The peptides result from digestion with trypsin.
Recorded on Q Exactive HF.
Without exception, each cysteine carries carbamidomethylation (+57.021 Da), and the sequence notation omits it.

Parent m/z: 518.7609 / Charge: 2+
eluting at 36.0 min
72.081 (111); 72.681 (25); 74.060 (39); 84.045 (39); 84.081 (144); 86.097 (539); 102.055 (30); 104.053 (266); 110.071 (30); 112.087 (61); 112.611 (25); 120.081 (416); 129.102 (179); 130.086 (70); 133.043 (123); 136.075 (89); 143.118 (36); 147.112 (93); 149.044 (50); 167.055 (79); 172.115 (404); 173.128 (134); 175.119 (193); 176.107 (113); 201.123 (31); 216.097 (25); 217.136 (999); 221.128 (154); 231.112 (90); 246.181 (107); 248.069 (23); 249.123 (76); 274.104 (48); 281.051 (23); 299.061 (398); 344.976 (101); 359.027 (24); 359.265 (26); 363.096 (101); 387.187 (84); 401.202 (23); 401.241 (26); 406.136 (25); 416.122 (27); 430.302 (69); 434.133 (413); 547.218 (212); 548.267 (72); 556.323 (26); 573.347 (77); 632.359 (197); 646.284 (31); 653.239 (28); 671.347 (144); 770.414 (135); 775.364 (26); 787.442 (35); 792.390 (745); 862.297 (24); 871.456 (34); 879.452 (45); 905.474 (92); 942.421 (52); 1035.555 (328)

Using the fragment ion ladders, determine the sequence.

The precursor m/z of 518.7609 at charge 2+ translates to a neutral mass of 1035.507 Da.

Reading from the C-terminal end, the y series starts at water plus a proton (19.018):
y1 147.112: +128.094 = K
y2 246.181: +99.069 = V
y3 359.265: +113.084 = L/I
y4 430.302: +71.037 = A
y6 632.359: +202.057 = tentatively D + S, order unknown
y7 792.390: +160.031 = C(+57.02)
y8 905.474: +113.084 = L/I
MH+ minus the last y ion: 131.04 = M

What the steps support is MLC[202.057 Da]ALVK; they leave the rest open. Leu and Ile weigh the same, so both are written L.

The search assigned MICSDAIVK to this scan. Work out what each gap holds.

Gap 202.057 -> SD (202.059)
Whole peptide: calculated 1035.509 Da, measured 1035.507.

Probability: 99%
Fragment annotation: a2 at 217.136 | y7 at 792.390 | immonium L/I at 86.097 | int. CSDA at 434.133 | immonium M at 104.053 | y6 at 632.359 | y1-H2O at 129.102 | immonium K-NH3 at 84.081 | immonium C(cam) at 133.043 | immonium V at 72.081 | y2 at 246.181 | int. CSD at 363.096 | y1 at 147.112 | y8 at 905.474 | int. SDAI at 387.187 | y1-NH3 at 130.086 | y4 at 430.302 | int. SDA at 274.104 | y3 at 359.265 | y7-NH3 at 775.364